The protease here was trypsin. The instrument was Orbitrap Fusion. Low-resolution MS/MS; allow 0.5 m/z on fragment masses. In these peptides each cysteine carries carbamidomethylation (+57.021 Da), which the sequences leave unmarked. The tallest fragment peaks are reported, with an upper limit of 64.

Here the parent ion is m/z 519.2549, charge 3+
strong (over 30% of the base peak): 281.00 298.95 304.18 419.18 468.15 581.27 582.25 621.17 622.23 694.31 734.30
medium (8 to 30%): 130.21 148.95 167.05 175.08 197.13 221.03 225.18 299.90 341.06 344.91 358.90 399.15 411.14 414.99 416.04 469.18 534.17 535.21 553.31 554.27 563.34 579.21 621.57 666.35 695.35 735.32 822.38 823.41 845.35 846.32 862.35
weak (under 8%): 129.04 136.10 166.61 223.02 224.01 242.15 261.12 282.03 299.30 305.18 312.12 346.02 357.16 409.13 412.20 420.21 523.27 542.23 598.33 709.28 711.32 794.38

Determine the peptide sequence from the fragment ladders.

With m/z 519.2549 and charge 3+, the precursor has a neutral mass of 1554.743 Da.

Reading the y ions from the C-terminus, with water plus a proton (19.018) as the start:
y1 175.08: +156.06 = R
y2 304.18: +129.10 = E
y3 419.18: +115.00 = D
y4 534.17: +114.99 = D
y5 621.17: +87.00 = S
y6 734.30: +113.13 = L/I
y7 862.35: +128.05 = K/Q
Interval from the last y ion to the full peptide (MH+): 693.40 = residues left unassigned

b series read N-terminus first; origin at a proton (1.007):
b2 225.18: +224.17 = a mass that would fit H + S
b3 411.14: +185.96 = W
b4 468.15: +57.01 = G
b5 581.27: +113.12 = L/I
b6 694.31: +113.04 = L/I
b7 822.38: +128.07 = K/Q

From these steps alone: [224.17 Da]WGLL(K/Q)LSDDER. L stands for leucine or isoleucine, which have the same mass.

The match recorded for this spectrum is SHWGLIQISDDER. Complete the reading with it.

224.17 = SH (calculated 224.091)
The peptide's calculated mass is 1554.743 Da.

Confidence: 0.99
Fragment assignments:
y1: 175.08
a2 or b3-18(2+): 197.13
b2: 225.18
y2: 304.18
b3: 411.14
y3: 419.18
y3 M+1: 420.21
b4: 468.15
y4: 534.17
b5: 581.27
b5 M+1: 582.25
y5: 621.17
y11(2+): 666.35
b6: 694.31
b6 M+1: 695.35
y6: 734.30
y6 M+1: 735.32
b7: 822.38
b7 M+1: 823.41
y7-17: 845.35
y7-17 M+1: 846.32
y7: 862.35